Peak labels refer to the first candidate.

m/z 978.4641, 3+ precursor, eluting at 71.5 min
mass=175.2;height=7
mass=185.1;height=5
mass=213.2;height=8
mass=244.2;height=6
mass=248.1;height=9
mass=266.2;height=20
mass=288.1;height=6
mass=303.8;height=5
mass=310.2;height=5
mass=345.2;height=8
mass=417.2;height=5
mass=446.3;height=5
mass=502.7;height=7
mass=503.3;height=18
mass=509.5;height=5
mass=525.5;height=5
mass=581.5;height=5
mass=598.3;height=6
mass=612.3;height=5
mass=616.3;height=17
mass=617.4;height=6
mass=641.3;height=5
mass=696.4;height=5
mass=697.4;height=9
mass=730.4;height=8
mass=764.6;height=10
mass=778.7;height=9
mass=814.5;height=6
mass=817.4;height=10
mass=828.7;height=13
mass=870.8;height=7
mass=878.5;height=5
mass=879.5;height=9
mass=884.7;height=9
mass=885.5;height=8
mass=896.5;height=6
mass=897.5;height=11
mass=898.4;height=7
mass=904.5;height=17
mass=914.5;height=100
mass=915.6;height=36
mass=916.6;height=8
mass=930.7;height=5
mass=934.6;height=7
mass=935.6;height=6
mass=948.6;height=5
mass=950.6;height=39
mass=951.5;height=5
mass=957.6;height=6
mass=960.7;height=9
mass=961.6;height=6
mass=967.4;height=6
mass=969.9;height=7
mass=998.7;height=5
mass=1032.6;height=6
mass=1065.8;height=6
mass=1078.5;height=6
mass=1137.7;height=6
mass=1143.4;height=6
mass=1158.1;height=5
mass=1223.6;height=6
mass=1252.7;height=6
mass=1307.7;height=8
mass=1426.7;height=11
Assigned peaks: 175.2 [y1]; 288.1 [y2]; 345.2 [y3]; 446.3 [y4]; 503.3 [y5]; 616.3 [y6]; 730.4 [y7]; 817.4 [y8]; 914.5 [y9]; 266.2 [b3]; 778.7 [b13^2]; 884.7 [b15^2]; 896.5 [y9-H2O]; 897.5 [y9-NH3]; 248.1 [b3-H2O]; 617.4 [y6 isotope]; 898.4 [y9-NH3 isotope]; 915.6 [y9 isotope]
Rank 1: AGHPFM[Oxidation]WNQHLGYVLTC[Trioxidation]PSNLGTGLR
ID confidence: likely, 70%
Runners-up: AGHP[Oxidation]FMWNQHLGYVLTC[Trioxidation]PSNLGTGLR, long shot, 15%
Protein match: Creatine kinase M-type (CKM, P06732) | Location: 267-292 | Observed mass: 2932.370 Da

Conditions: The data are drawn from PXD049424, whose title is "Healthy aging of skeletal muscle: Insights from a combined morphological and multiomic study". The sample was sourced from Homo sapiens. Recorded for this sample: material: skeletal muscle biopsy; clinical group: healthy (no neuromuscular disorder); extract: whole tissue protein lysate, tryptic digest. Proteolysis was carried out with trypsin. Instrument used: Orbitrap Fusion Lumos. Fragmentation used: HCD. MS2 resolution: low (0.5 m/z tolerance).